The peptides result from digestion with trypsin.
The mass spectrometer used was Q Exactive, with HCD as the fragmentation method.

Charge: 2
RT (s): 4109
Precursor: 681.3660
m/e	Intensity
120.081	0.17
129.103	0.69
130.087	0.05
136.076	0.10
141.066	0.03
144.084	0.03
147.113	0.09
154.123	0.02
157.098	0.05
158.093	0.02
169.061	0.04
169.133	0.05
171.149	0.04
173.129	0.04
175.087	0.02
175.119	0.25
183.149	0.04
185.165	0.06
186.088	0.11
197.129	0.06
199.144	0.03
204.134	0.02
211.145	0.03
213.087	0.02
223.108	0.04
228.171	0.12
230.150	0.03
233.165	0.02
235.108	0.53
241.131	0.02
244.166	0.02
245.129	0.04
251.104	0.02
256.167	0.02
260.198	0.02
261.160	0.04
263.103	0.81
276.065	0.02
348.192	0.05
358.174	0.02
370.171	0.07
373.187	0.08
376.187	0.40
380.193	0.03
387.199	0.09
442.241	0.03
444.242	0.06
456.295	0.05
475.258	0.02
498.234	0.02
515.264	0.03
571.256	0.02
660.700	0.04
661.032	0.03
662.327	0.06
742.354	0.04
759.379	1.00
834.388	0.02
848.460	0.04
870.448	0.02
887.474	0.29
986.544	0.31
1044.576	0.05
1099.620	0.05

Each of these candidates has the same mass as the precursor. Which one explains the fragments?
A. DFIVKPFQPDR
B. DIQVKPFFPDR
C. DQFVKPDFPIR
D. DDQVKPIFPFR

A - DFIVKPFQPDR. Matched b and y fragment ions: 12 for A, 2 for B, 1 for C and 1 for D.

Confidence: 99%
Ion assignments: y1+ (175.119), y3+ (387.199), y5+ (662.327), y6+ (759.379), y6++ (380.193), y7+ (887.474), y7++ (444.242), y8+ (986.544), y9+ (1099.620), b2+ (263.103), b3+ (376.187), b4+ (475.258), y1-NH3+ (158.093), y3-NH3+ (370.171), y4-NH3+ (498.234), y6-NH3+ (742.354), y7-NH3+ (870.448), b3-H2O+ (358.174), a2+ (235.108), a3+ (348.192), internal PD (213.087), internal VK (228.171), internal FI-CO (233.165), internal PF (245.129), internal FI (261.160), internal PFQ (373.187), immonium F (120.081)